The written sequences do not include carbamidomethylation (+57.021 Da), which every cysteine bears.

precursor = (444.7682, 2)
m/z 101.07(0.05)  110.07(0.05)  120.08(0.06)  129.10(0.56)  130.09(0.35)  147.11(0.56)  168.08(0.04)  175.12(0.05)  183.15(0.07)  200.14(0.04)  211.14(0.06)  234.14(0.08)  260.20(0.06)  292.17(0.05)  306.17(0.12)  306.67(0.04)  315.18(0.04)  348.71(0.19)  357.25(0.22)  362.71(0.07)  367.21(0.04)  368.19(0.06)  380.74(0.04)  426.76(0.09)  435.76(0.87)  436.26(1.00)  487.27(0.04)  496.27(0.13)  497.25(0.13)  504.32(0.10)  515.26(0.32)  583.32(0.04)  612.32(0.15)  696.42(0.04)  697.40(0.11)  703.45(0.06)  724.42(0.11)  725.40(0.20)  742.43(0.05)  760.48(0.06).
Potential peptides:
  QGAKFPIK (99%)
Modifications: none; Chemical formula: C42H69N11O10; Precursor mass error: -1.2 ppm; Matched intensity: 84%; Bond coverage: 6 of 7; Precursor neutral mass: 887.522 Da; Residues whose order the peaks leave open: A3-K4
Ion assignments: {"101.07": "a1+", "120.08": "Imm-F", "129.10": "y1-H2O+", "130.09": "y1-NH3+", "147.11": "y1+", "168.08": "b2-H2O+", "183.15": "PI-CO internal", "200.14": "AK internal", "211.14": "PI internal", "260.20": "y2+", "306.17": "b6-H2O++", "306.67": "b6-NH3++", "315.18": "b6++", "357.25": "y3+", "362.71": "b7-H2O++", "367.21": "b4-H2O+", "368.19": "b4-NH3+", "380.74": "y7++", "435.76": "parent-H2O++", "436.26": "parent-NH3++", "504.32": "y4+", "515.26": "b5-NH3+", "612.32": "b6-NH3+", "703.45": "y6+", "724.42": "b7-H2O+", "725.40": "b7-NH3+", "742.43": "b7+", "760.48": "y7+"}

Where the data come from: The sample comes from Homo sapiens. Sample conditions: material: cultured breast cancer cells. Digest: trypsin. Dissociation method: HCD.